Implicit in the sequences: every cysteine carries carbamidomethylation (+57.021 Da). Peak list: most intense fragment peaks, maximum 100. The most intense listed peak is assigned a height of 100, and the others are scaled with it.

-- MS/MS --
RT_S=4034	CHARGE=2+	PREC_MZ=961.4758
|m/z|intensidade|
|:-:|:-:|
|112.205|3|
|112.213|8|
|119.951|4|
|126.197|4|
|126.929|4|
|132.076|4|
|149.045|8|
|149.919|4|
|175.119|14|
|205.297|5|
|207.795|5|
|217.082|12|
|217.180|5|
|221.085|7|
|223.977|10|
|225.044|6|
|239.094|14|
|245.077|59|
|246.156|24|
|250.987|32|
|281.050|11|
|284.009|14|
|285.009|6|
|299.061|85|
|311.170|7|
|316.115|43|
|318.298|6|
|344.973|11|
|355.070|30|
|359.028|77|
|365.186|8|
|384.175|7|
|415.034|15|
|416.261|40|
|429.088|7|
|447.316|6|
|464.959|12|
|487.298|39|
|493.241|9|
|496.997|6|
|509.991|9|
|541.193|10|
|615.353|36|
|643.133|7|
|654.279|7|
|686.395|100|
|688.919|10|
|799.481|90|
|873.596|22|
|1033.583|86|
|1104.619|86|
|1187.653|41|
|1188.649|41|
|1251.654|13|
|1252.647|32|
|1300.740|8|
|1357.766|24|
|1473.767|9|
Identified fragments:
175.12 y1 +R
246.16 y2 +A
416.26 y4 +GL
487.30 y5 +A
615.35 y6 +Q
686.40 y7 +A
799.48 y8 +L
1033.58 y10 +AY
1104.62 y11 +A
1251.65 y12 +M[+15.9949]
245.08 b2 +DE
316.12 b3 +A
1187.65 y12-64
1300.74 y13-64
1357.77 y14-64
541.19 b6-17
654.28 b7-17
217.08 a2
1188.65 y12-64 13C
Suggested sequence: DEAANGLM[+15.9949]AAYLAQAGLAR (0.99)
Cleavages seen: 12 of 18 | Residues the ladder does not order: D1-E2, A4-L7, A10-Y11, G16-L17

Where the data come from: Sample source (organism): Homo sapiens. The enzyme used for digestion was trypsin. Ion dissociation was performed by HCD.